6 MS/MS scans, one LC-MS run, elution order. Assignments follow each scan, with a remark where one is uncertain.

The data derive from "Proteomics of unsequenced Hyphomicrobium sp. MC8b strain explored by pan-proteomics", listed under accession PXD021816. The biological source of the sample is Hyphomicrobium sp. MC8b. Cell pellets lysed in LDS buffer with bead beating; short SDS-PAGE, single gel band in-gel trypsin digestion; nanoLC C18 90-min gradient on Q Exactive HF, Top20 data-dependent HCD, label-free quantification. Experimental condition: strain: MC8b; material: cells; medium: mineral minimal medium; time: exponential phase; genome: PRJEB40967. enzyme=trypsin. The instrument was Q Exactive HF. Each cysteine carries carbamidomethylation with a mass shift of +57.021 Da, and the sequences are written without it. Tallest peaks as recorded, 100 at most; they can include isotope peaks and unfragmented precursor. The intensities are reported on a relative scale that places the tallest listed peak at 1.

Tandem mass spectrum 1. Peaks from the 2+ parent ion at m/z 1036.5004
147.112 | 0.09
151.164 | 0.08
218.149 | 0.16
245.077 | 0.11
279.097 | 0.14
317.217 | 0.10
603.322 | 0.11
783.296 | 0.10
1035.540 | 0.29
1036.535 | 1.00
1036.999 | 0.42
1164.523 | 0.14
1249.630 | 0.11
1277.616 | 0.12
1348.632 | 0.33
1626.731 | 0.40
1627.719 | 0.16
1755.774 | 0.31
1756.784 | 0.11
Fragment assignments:
  1626.731 b15
  1348.632 b13
  1755.774 b16
  218.149 y2
  1164.523 b11
  279.097 int(YD)
  1277.616 b12
  1756.784 b16 M+1
  245.077 int(DE)
  317.217 y3
  147.112 y1
Peptide: VSADRGW[+15.9949]TSTSIAYDEVAK [35%] or something unlisted [65%]

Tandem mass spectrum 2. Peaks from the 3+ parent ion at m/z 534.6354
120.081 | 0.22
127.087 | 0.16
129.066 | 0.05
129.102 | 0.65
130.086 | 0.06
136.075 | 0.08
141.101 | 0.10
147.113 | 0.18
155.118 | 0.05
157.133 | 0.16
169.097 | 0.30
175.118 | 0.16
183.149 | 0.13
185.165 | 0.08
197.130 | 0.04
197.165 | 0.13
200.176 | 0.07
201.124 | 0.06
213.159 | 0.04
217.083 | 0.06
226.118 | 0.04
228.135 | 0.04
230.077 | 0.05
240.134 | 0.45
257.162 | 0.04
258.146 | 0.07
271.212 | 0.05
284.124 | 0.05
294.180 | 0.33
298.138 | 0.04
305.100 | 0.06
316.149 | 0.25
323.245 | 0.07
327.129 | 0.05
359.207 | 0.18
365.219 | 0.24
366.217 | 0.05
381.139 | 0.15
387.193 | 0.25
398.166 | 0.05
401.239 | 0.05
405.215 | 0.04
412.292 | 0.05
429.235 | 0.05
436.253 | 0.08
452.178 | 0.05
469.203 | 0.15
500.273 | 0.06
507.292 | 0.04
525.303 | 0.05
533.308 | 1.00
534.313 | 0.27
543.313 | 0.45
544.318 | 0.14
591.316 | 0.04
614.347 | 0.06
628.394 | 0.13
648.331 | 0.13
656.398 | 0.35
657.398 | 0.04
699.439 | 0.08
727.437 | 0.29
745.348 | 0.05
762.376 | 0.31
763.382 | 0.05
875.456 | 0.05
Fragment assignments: no ion series assigned
Peptide: unidentified

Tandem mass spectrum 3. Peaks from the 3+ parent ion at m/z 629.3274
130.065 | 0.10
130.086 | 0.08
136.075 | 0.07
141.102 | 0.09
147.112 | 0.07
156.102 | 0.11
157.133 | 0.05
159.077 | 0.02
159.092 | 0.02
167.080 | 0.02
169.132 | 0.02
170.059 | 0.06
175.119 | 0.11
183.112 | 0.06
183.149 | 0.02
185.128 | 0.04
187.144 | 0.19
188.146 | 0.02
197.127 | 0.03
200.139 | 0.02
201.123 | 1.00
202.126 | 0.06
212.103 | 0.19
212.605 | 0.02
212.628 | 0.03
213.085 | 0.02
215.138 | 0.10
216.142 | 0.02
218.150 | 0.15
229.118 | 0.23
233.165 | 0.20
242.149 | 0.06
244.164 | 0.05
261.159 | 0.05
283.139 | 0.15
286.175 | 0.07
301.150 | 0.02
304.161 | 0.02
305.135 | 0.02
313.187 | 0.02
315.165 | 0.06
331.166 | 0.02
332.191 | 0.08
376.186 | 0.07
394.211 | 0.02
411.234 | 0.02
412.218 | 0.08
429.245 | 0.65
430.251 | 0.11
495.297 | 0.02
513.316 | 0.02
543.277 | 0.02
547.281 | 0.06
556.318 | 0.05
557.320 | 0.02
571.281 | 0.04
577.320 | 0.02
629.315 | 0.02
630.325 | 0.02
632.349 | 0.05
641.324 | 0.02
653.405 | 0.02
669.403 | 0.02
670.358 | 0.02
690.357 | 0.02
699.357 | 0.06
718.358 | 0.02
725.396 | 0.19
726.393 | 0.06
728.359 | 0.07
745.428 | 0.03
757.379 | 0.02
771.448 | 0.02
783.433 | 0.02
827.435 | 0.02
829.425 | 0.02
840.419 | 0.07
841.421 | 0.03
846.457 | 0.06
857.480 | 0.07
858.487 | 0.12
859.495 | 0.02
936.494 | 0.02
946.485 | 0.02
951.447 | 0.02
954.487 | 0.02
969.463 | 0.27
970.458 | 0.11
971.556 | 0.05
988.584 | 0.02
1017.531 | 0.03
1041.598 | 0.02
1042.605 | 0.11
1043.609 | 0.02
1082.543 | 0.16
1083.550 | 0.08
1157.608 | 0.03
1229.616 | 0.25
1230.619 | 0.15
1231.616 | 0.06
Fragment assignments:
  201.123 a2
  429.245 y4
  229.118 b2
  283.139 int(PNA)
  218.150 y2
  430.251 y4 M+1
  412.218 y4-NH3
  332.191 y3
  130.086 y1-NH3
  147.112 y1
  376.186 b3
  728.359 y7
  202.126 a2 M+1
  699.357 y13++
  315.165 y3-NH3
  829.425 y15++
  577.320 y11++
  690.357 y13-H2O++
  411.234 y4-H2O
  200.139 y2-H2O
  827.435 y8
Peptide: DIFIEN[+0.9840]GRIVDPSPNAK [90%]

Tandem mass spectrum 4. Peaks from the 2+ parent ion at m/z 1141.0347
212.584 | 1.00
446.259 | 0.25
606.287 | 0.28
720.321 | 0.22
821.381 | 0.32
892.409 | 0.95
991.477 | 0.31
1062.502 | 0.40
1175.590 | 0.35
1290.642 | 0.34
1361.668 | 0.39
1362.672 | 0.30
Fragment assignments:
  892.409 y8
  1062.502 y10
  1361.668 y13
  1175.590 y11
  1290.642 y12
  821.381 y7
  991.477 y9
  1362.672 y13 M+1
  606.287 y5
  446.259 y4
  720.321 y6
Peptide: SGETEDSTIADLAVATNCGQ[+0.9840]IK [85%] or something unlisted [15%]

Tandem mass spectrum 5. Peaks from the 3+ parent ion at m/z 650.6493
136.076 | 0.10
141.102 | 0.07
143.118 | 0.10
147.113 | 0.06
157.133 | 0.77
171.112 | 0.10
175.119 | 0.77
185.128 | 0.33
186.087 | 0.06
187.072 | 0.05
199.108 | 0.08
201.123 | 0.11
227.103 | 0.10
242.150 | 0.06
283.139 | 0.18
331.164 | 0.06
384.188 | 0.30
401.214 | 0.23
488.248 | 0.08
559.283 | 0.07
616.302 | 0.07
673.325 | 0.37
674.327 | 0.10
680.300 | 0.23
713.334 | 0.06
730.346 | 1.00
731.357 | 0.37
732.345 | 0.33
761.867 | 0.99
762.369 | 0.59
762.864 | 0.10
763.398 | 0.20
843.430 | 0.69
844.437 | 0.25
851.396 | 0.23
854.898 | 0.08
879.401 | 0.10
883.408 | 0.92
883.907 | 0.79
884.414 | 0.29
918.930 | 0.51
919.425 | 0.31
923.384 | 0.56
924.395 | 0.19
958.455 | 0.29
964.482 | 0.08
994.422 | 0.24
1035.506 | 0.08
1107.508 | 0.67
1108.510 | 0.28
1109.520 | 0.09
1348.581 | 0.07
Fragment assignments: no ion series assigned
Peptide: not identified

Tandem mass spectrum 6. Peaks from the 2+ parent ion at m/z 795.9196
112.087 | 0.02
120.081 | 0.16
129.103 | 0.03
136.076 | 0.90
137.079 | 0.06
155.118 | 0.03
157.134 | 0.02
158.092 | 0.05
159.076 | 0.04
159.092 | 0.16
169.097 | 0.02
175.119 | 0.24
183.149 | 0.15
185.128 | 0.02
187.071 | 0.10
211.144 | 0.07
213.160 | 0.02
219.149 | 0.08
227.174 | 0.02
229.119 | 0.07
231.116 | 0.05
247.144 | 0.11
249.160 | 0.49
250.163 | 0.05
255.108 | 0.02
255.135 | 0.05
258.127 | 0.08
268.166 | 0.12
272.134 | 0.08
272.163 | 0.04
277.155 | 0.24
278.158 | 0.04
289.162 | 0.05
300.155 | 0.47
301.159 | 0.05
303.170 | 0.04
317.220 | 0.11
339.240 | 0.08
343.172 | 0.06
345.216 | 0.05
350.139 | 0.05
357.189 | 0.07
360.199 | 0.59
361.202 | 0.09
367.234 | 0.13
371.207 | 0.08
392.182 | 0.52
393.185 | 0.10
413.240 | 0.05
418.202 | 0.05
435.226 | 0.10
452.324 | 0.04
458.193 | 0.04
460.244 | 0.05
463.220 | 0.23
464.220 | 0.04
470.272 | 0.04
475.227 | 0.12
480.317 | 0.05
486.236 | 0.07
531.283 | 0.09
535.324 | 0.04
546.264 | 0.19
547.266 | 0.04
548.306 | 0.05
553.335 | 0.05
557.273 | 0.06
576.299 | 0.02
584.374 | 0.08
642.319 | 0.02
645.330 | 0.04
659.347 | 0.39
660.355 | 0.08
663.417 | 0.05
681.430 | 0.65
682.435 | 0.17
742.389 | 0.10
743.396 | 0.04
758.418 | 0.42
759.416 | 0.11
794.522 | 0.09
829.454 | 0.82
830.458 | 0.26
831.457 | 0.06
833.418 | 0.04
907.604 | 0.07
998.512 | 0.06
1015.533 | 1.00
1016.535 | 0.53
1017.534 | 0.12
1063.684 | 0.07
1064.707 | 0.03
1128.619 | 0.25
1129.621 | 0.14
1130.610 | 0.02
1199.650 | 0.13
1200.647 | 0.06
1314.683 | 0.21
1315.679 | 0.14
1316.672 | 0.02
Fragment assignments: no ion series assigned
Peptide: unidentified